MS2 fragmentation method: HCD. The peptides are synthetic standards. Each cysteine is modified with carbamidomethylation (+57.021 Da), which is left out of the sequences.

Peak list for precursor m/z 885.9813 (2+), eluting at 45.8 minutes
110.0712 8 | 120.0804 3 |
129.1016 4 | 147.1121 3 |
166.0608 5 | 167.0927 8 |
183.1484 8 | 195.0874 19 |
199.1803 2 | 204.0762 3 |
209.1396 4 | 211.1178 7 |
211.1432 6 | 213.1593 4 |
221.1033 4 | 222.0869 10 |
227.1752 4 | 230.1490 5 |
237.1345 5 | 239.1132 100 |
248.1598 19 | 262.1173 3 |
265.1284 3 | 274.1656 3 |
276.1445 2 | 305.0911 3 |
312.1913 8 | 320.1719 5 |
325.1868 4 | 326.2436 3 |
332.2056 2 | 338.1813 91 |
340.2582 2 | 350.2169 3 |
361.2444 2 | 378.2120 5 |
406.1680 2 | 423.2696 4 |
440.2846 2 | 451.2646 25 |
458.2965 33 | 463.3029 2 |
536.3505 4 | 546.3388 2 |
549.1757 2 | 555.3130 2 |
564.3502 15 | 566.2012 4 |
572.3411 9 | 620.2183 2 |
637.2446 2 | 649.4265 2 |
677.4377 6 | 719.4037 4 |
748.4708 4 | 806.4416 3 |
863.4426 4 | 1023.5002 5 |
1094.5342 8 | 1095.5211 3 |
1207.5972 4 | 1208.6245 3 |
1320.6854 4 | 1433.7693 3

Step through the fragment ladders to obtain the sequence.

Given a precursor m/z of 885.9813 and a charge of 2+, the neutral mass equals 1769.948 Da.

In the y series, reading runs from the C-terminus and begins at water plus a proton (19.018):
y1 147.1121: +128.0943 = K
y2 248.1598: +101.0477 = T
y3 361.2444: +113.0846 = L/I
y4 458.2965: +97.0521 = P
y5 572.3411: +114.0446 = N
y6 719.4037: +147.0626 = F
y7 806.4416: +87.0379 = S
y9 1023.5002: +217.0586 = perhaps C(+57.02) + G (order unknown)
y10 1094.5342: +71.0340 = A
y12 1320.6854: +226.1512 = tentatively L/I + L/I
y13 1433.7693: +113.0839 = L/I
The whole peptide (MH+) lies 337.19 above the last y ion, matching a gap that this step does not resolve

b series | from N-terminus | start H+ (1.007):
b2 239.1132: +238.1059 = perhaps H + T (order unknown)
b3 338.1813: +99.0681 = V
b4 451.2646: +113.0833 = L/I
b5 564.3502: +113.0856 = L/I
b6 677.4377: +113.0875 = L/I
b7 748.4708: +71.0331 = A

From these steps alone: (238.1059 Da)VLLLA(217.0586 Da)SFNPLTK. Read L as L or I.

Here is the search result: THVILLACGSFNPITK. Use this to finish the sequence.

TH accounts for the 238.1059 gap (calc. 238.107).
C[+57.0215]G accounts for the 217.0586 gap (calc. 217.052).
Its calculated mass is 1769.950 Da, and the precursor gives 1769.948.

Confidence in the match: 99%
Fragment matches:
  147.1121 y1 +K
  248.1598 y2 +T
  361.2444 y3 +I
  458.2965 y4 +P
  572.3411 y5 +N
  719.4037 y6 +F
  806.4416 y7 +S
  1023.5002 y9 +CG
  1094.5342 y10 +A
  1207.5972 y11 +L
  1320.6854 y12 +L
  1433.7693 y13 +I
  239.1132 b2 +TH
  338.1813 b3 +V
  451.2646 b4 +I
  564.3502 b5 +L
  677.4377 b6 +L
  748.4708 b7 +A
  129.1016 y1-H2O
  230.1490 y2-H2O
  440.2846 y4-H2O
  555.3130 y5-NH3
  221.1033 b2-H2O
  320.1719 b3-H2O
  546.3388 b5-H2O
  211.1178 a2
  423.2696 a4
  536.3505 a5
  183.1484 internal PI-CO
  199.1803 internal IL-CO
  209.1396 internal HV-CO
  211.1432 internal PI
  213.1593 internal VI
  227.1752 internal IL
  237.1345 internal HV
  262.1173 internal FN
  305.0911 internal CGS
  312.1913 internal PIT
  325.1868 internal NPI
  326.2436 internal VIL
  340.2582 internal ILL
  350.2169 internal HVI
  406.1680 internal GSFN
  463.3029 internal HVIL
  110.0712 imm. H
  120.0804 imm. F